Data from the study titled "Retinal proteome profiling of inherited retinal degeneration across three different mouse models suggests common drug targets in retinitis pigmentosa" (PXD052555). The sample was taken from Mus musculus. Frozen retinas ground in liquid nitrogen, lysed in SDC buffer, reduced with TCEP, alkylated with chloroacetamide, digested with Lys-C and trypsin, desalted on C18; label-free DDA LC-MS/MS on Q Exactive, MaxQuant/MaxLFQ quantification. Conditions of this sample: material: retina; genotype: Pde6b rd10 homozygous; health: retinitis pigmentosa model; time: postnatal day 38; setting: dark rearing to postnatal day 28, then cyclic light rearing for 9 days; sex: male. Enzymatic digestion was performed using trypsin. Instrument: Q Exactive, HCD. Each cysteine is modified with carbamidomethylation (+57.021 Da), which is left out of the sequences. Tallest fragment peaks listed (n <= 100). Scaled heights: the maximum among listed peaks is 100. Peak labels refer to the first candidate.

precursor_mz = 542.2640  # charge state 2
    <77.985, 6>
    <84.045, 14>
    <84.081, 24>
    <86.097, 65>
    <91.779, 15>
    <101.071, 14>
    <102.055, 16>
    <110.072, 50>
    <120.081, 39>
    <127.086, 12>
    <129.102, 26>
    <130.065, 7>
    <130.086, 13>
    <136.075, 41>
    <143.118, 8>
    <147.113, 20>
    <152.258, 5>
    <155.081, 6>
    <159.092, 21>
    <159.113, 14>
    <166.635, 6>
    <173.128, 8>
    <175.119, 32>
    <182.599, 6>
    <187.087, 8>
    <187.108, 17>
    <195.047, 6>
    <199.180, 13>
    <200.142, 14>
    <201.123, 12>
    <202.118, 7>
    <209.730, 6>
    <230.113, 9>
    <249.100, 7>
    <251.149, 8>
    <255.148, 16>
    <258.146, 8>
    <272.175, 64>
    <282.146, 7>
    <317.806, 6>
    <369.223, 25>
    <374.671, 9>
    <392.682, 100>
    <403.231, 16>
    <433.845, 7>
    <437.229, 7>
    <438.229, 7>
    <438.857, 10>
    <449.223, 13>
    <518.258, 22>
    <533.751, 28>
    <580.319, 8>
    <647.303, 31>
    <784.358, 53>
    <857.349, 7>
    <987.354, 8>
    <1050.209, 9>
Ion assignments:
- imm. E-H2O, 84.05
- imm. L/I, 86.10
- imm. E, 102.06
- imm. H, 110.07
- imm. W, 159.09
- y1, 175.12
- internal-IH, 251.15
- a2, 272.18
- y6(2+), 392.68
- y3, 403.23
- b3, 437.23
- y7(2+), 449.22
- y4, 518.26
- p-NH3(2+), 533.75
- y5, 647.30
- y6, 784.36
Proposed peptides:
  WIHEDVER	0.99
Modifications: none | Chemical formula: C48H70N14O15 | Explained intensity: 52% | Source protein: Calumenin (Calu, O35887) | Neutral mass: 1082.513 Da | Order not fixed by the main ion series: V6-E7